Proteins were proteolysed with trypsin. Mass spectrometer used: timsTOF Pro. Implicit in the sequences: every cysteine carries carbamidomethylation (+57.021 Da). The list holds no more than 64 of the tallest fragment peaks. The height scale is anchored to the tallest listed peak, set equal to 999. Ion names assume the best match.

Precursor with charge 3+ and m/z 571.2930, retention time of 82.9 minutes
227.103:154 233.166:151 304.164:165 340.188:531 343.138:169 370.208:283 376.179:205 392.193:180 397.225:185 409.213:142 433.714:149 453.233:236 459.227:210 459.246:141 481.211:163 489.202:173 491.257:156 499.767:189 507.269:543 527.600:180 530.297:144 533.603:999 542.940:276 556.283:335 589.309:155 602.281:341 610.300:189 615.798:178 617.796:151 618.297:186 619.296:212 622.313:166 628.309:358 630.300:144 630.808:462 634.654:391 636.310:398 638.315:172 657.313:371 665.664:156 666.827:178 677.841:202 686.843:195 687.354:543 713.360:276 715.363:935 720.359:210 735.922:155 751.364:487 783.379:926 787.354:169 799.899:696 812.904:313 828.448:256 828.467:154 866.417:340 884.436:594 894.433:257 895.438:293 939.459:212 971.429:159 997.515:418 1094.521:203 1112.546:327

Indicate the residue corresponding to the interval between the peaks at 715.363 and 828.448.
gap=113.085; residue=leucine or isoleucine (L/I); residue mass=113.084

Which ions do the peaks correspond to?
- y3, 370.208
- y4, 507.269
- y5, 636.310
- y6, 783.379
- y6^2, 392.193
- y7, 884.436
- y8, 997.515
- y9, 1112.546
- y10^2, 630.300
- y11^2, 686.843
- y12^2, 751.364
- y13^2, 799.899
- y13^3, 533.603
- b3, 340.188
- b6, 715.363
- b7, 828.448
- y5-H2O, 618.297
- y7-H2O, 866.417
- y7-H2O^2, 433.714
- y9-H2O, 1094.521
- y11-H2O^2, 677.841
- b12-H2O^2, 713.360
- internal PE, 227.103
- internal PEIFD, 602.281

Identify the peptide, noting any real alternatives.
IPEIFDLTFEHTLH, probability 99%